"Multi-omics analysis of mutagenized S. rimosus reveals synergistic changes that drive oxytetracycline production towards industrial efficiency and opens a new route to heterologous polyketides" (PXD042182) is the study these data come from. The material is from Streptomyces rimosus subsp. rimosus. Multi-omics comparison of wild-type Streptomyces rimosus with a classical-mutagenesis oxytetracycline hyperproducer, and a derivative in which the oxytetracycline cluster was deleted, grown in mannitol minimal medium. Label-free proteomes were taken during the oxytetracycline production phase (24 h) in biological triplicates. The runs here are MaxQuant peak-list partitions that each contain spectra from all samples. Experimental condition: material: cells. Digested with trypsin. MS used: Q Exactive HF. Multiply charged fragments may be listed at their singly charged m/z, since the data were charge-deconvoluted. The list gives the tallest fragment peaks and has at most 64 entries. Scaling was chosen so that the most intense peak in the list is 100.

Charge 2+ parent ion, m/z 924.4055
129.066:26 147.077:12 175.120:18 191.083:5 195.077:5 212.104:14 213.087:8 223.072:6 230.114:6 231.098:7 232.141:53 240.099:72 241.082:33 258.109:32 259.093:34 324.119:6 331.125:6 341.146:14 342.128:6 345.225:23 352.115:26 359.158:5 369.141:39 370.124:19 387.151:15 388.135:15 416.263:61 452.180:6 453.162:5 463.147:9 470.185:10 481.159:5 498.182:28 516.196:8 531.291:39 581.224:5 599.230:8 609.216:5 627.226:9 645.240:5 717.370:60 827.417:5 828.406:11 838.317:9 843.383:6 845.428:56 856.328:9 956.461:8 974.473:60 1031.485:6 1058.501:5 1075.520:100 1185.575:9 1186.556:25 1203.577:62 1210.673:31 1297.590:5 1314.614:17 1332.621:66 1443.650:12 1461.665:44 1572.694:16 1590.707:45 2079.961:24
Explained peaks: 175.120 [y1], 232.141 [y2], 345.225 [y3], 416.263 [y4], 531.291 [y5], 717.370 [y6], 845.428 [y7], 974.473 [y8], 1075.520 [y9], 1203.577 [y10], 1332.621 [y11], 1461.665 [y12], 1590.707 [y13], 258.109 [b2], 387.151 [b3], 516.196 [b4], 645.240 [b5], 827.417 [y7-H2O], 828.406 [y7-NH3], 956.461 [y8-H2O], 1058.501 [y9-NH3], 1185.575 [y10-H2O], 1186.556 [y10-NH3], 1314.614 [y11-H2O], 1443.650 [y12-H2O], 1572.694 [y13-H2O], 240.099 [b2-H2O], 241.082 [b2-NH3], 369.141 [b3-H2O], 370.124 [b3-NH3], 498.182 [b4-H2O], 627.226 [b5-H2O], 856.328 [b7-H2O], 230.114 [a2], 359.158 [a3], 213.087 [TE-H2O internal], 231.098 [TE internal], 259.093 [EE internal], 388.135 [EEE internal]
Peptide: EQEEEQTEQWDALGR
Match confidence: very strong
Modifications: none
Molecular formula: C76H114N22O32
Calculated mass: 1846.7969 Da
Intensity explained: 81%
Bonds covered: 13 of 14
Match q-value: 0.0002
From protein: Cellulose-binding protein (SRIMR7_24525, A0ABY3Z595)
Protein positions: 178-192
Species: Streptomyces rimosus
Observed mass: 1846.796 Da
Order not shown by the fragments: E1-Q2